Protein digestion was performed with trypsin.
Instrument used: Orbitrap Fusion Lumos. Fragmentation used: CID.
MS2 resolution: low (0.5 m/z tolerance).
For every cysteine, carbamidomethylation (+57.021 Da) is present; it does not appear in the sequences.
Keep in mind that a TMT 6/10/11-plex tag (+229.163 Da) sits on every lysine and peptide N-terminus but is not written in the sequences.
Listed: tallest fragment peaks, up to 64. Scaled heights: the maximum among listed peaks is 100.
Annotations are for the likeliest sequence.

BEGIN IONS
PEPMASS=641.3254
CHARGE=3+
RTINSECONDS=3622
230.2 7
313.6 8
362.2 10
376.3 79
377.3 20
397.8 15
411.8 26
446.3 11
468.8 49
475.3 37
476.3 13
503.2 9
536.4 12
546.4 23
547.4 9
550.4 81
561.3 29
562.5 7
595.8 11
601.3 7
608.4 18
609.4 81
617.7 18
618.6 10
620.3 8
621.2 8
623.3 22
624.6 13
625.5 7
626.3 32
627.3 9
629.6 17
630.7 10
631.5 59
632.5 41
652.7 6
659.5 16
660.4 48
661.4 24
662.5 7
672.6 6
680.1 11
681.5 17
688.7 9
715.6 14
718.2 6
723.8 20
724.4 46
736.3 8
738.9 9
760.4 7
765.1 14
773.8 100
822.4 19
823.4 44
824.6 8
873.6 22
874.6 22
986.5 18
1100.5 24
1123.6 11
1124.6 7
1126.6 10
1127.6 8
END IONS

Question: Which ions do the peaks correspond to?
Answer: 446.3 y4, 561.3 y5, 660.4 y6, 823.4 y7, 986.5 y8, 1100.5 y9, 626.3 b4, 313.6 b4²⁺, 362.2 b5²⁺, 822.4 b6, 411.8 b6²⁺, 468.8 b7²⁺, 550.4 b8²⁺, 681.5 b10²⁺, 738.9 b11²⁺, 874.6 b14²⁺, 608.4 b4-H2O, 562.5 y5+i, 627.3 b4+i, 661.4 y6+i, 824.6 y7+i

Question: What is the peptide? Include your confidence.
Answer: HSGDPVNYYVDTAVR (very high)

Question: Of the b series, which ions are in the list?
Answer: b4, b5, b6, b7, b8, b10, b11 and b14.

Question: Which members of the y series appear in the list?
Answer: y4, y5, y6, y7, y8 and y9.